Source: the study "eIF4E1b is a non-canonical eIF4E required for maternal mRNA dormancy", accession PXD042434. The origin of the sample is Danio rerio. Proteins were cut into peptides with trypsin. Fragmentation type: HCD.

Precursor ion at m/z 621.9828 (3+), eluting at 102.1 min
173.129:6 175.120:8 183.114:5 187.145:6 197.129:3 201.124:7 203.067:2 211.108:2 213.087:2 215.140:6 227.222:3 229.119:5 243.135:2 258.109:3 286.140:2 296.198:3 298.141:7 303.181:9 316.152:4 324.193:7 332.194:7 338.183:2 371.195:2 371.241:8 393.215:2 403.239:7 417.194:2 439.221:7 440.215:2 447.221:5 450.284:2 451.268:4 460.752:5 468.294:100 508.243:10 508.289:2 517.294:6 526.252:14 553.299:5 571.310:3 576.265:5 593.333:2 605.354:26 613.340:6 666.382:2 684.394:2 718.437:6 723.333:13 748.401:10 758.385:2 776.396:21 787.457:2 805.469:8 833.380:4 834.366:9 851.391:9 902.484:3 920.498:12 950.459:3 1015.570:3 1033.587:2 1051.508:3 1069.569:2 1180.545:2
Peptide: LTVADALETVQFEDGQK, probability 99%
Monoisotopic mass: 1862.9262 Da
Error: +0.2 ppm
Intensity explained: 22%
Protein: cAMP-dependent protein kinase type I-alpha regulatory subunit (prkar1aa, Q5I0F6)
Position in protein: 263-279
Protein's organism: Danio rerio
Neutral mass: 1862.927 Da
Fragment assignments:
723.33 y6
851.39 y7
834.37 y7-NH3
332.19 y3
187.15 a2
215.14 b2
576.27 y5
553.30 b6-H2O
447.22 y4
833.38 y7-H2O
197.13 b2-H2O
1051.51 y9
296.20 b3-H2O
571.31 b6
950.46 y8
258.11 int(ADA)
417.19 y7-H2O^2
666.38 b7-H2O
286.14 int(VAD)
684.39 b7
1180.55 y10
371.20 int(ADAL)